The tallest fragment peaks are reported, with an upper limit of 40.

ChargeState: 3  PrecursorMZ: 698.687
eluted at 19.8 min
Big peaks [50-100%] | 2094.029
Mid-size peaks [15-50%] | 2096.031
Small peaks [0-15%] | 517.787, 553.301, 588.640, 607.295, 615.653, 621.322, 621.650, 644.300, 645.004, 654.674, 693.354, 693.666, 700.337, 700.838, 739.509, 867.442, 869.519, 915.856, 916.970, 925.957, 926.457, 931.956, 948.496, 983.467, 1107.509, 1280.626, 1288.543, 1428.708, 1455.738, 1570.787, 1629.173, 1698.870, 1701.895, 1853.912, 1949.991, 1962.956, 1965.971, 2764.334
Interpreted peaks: b(10)++ (644.300) | b(11)++ (700.838) | y(15)-H2O++ (916.970) | y(15)++ (925.957) | y(15)++ iso1 (926.457) | y(16)++ (983.467) | y(10)-NH3 (1107.509) | y(11) (1280.626) | b(13) (1570.787) | b(14) (1698.870) | y(16) (1965.971) | parent (2094.029)
Best match: KDYFLFRDSDILGKYVD (90%)
Mods: none | Formula: C98H144N22O29 | Intensity explained: 59% | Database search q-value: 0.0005 | From protein: 10 kDa heat shock protein, mitochondrial (Hspe1, Q64433) | Location: 86-102 | Protein's organism: Mus musculus | Observed mass: 2093.039 Da | Residues the ladder does not order: Y3-F6, R7-D10, L12-G13, Y15-D17

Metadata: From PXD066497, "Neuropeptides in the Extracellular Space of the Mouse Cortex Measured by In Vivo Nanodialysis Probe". The material is from Mus musculus. Neuropeptides in the extracellular space of mouse primary somatosensory cortex were sampled in vivo with a membrane-free silicon nanodialysis probe and analysed by LC-MS (DDA-PASEF discovery, PRM-PASEF targeted). Somatosensory cortex tissue extracts were analysed by DDA to build a spectral library and to compare peptides with local mRNA expression. There was no protease digestion in this experiment. The spectra were recorded on timsTOF Pro.